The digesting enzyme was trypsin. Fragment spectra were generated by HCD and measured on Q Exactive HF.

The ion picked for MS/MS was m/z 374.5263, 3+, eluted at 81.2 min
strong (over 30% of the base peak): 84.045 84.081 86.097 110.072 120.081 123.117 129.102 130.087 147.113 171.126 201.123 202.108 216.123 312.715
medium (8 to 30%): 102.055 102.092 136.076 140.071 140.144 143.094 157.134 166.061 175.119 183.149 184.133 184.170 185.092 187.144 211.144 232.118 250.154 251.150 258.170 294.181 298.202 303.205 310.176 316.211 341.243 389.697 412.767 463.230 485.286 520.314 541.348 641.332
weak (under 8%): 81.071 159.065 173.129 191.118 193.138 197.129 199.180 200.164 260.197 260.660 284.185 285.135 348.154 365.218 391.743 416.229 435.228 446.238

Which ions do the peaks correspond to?
y1: 147.113
y2: 294.181
y3: 365.218
y5: 641.332
y6^2: 389.697
y7^2: 446.238
y1-H2O: 129.102
y1-NH3: 130.087
b4-H2O: 463.230
b4-H2O^2: 232.118
a1: 102.055
int(FEA): 348.154
immonium E-H2O: 84.045
immonium K-NH3: 84.081
immonium L/I: 86.097
immonium H: 110.072
immonium F: 120.081

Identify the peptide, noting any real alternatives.
ETLHFEAFK - 99%

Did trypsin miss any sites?
No site was missed.

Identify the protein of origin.
Glycoside hydrolase family 31 N-terminal domain-containing protein (aagr-4, O17352, Caenorhabditis elegans), residues 156 to 164.

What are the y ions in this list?
y1, y2, y3, y5, y6 and y7.